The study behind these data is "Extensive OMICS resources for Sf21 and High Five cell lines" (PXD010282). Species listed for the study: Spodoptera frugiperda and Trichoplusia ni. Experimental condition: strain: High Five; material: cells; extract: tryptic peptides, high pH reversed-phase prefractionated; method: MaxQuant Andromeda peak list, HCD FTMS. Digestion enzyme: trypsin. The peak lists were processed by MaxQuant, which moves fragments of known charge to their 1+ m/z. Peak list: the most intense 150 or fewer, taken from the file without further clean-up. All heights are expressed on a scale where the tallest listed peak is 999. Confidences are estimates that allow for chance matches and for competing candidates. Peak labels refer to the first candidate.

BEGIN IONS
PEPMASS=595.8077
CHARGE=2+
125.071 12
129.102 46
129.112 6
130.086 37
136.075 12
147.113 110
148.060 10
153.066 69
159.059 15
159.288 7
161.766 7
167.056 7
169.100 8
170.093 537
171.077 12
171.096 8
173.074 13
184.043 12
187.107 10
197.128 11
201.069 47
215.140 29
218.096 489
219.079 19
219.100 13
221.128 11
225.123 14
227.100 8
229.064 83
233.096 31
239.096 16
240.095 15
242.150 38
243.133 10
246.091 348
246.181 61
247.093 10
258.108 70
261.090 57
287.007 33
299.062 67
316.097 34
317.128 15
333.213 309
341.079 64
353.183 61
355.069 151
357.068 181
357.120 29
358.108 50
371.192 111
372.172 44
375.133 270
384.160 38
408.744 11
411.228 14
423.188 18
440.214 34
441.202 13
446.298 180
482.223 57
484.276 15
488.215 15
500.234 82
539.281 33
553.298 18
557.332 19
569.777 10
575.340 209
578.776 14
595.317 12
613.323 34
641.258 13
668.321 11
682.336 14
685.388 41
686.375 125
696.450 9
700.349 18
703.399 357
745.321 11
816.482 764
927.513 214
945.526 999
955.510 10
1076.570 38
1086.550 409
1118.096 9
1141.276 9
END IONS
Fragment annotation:
y_1: 147.11
y_2: 246.18
y_3: 333.21
y_4: 446.30
y_5: 575.34
y_6: 703.40
y_7: 816.48
y_7 2+: 408.74
y_8: 945.53
y_9: 1076.57
b_2: 246.09
b_3: 375.13
b_4: 488.22
b_6: 745.32
y_1-H2O: 129.10
y_1-NH3: 130.09
y_5-H2O: 557.33
y_6-H2O: 685.39
y_6-NH3: 686.38
y_8-H2O: 927.51
b_2-NH3: 229.06
b_3-H2O: 357.12
b_3-NH3: 358.11
a_2: 218.10
int. SV: 187.11
int. EL-CO: 215.14
int. EL-H2O: 225.12
int. ME-CO: 233.10
int. LQ: 242.15
int. EL: 243.13
int. QE: 258.11
int. ME: 261.09
int. ELQ-H2O: 353.18
int. ELQ: 371.19
int. LQEI: 484.28
int. ELQE: 500.23
a_2 M+1: 219.10
b_2 M+1: 247.09
Possible peptides:
#1 NMELQEISVK (confidence 0.99)
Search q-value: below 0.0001 | Source protein: ubiquitinyl hydrolase 1 (LOC113493448, A0A7E5VG09) | Location: 118-127 | Protein's organism: Trichoplusia ni | Measured neutral mass: 1189.601 Da | Order not shown by the fragments: none